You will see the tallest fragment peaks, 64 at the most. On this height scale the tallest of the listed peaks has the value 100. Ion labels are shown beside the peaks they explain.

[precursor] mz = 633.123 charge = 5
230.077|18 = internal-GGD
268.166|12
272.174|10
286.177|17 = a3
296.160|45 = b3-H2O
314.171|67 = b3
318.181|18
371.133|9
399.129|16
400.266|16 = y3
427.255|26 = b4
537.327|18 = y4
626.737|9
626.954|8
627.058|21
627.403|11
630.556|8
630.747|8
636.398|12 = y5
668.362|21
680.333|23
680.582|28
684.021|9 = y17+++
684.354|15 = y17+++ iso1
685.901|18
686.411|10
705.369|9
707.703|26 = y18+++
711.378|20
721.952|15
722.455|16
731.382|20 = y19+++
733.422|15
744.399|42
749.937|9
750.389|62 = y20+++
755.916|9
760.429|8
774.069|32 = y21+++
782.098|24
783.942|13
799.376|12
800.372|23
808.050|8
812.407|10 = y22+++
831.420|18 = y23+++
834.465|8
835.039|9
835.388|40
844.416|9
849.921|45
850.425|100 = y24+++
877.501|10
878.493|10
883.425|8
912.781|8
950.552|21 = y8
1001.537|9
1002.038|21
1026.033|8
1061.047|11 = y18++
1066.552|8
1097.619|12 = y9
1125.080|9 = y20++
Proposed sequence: [Acetyl]-ASLLWGGDAGAAESERLNSHFSNLVHPRK
Confidence in the match: high
Mods: acetylation on the N-terminus | Backbone bonds with an ion: 15 of 28 | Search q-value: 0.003 | Taxon: Mus musculus | Stretches of unproven order: A1-L3, E13-H20, S22-L24, P27-K29

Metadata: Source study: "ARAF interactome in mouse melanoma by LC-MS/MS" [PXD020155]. The sample is from Mus musculus. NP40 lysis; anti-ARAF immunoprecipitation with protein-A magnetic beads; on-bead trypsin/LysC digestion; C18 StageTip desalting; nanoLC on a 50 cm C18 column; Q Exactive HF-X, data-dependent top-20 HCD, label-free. Experimental condition: strain: NRAS-mutated mouse melanoma cells; material: cultured melanoma cells; medium: HAM F-12 with 10% fetal bovine serum; extract: anti-ARAF immunoprecipitation, on-bead tryptic digest. The protease here was trypsin. For these measurements the instrument was Q Exactive HF-X and fragmentation was done by HCD.